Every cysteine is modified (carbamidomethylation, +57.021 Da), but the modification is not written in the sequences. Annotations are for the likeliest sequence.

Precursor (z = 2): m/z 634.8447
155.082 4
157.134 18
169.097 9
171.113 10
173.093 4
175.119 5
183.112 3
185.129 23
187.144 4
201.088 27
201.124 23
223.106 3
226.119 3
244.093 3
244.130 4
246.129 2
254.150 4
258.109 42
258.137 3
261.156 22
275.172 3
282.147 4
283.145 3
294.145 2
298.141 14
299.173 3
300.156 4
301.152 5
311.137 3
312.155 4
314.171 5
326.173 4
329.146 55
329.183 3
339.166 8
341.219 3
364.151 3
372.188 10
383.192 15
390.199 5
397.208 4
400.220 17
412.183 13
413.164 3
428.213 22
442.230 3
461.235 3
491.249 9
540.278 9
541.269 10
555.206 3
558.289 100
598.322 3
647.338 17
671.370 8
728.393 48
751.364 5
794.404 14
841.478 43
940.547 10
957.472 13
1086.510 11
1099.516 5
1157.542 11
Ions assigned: 261.156 -> y2 +NK, 390.199 -> y3 +E, 461.235 -> y4 +A, 558.289 -> y5 +P, 671.370 -> y6 +L, 728.393 -> y7 +G, 841.478 -> y8 +I, 940.547 -> y9 +V, 258.109 -> b3 +GAE, 329.146 -> b4 +A, 428.213 -> b5 +V, 598.322 -> b7 +IG, 244.130 -> y2-NH3, 372.188 -> y3-H2O, 540.278 -> y5-H2O, 311.137 -> b4-H2O, 301.152 -> a4, 400.220 -> a5, 169.097 -> int. PA, 171.113 -> int. AV, 173.093 -> int. AE-CO, 201.088 -> int. AE, 244.093 -> int. EN, 282.147 -> int. EAV-H2O, 298.141 -> int. PAE, 300.156 -> int. EAV, 341.219 -> int. AVIG, 412.183 -> int. PAEN
Best hit: GAEAVIGLPAENK
How sure: 0.99
Modifications: none; Calculated monoisotopic mass: 1267.6772 Da; Error: -1.9 ppm; Matched intensity: 66%; Bonds covered: 9 of 12; Source protein: DOMON domain-containing protein (THAPSDRAFT_2641, B8BUY3); Position in protein: 77-89; Residues whose order the peaks leave open: G1-E3, N12-K13

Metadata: Protein cleavage by trypsin. Data acquired on Q Exactive.